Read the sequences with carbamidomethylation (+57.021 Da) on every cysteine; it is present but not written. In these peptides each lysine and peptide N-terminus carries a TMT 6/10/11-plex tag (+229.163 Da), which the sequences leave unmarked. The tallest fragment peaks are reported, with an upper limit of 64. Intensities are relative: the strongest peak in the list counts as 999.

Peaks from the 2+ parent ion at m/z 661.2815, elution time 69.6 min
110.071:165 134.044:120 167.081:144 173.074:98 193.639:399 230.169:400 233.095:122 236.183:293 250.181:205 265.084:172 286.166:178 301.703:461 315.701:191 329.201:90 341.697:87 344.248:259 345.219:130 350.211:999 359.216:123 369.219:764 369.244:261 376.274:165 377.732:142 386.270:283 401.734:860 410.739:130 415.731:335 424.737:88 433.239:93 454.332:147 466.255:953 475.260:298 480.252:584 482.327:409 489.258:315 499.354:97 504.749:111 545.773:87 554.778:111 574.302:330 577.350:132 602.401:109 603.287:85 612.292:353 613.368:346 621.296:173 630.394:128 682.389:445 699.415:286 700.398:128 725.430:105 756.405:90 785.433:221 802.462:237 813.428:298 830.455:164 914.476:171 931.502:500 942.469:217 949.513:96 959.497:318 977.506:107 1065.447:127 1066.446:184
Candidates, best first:
1. RLMS[Phospho]MEMD 99%
Modifications: phosphorylation on S4; Formula: C47[13C]4H90N12[15N]O19PS3; Calculated monoisotopic mass: 1320.5480 Da; Precursor error: +0.3 ppm; Source protein: Prostaglandin F2 receptor negative regulator (PTGFRN, Q9P2B2); Protein positions: 872-879; Order taken from the database: S4-E6
Ions assigned: 134.044 [y1], 265.084 [y2], 386.270 [b1], 499.354 [b2], 630.394 [b3], 482.327 [b2-NH3], 613.368 [b3-NH3], 699.415 [b4-H3PO4], 350.211 [b4-H3PO4^2+], 830.455 [b5-H3PO4], 415.731 [b5-H3PO4^2+], 959.497 [b6-H3PO4], 480.252 [b6-H3PO4^2+], 545.773 [b7-H3PO4^2+], 602.401 [a3], 612.292 [parent-H3PO4^2+], 230.169 [tag ion]

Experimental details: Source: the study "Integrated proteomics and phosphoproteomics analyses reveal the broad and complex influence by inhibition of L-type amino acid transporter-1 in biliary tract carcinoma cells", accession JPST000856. Taxonomy: Homo sapiens. Sample conditions: strain: KKU-213; material: biliary tract cancer cells; extract: IMAC phosphopeptide enrichment. Cleaved with trypsin. MS/MS acquired on Q Exactive.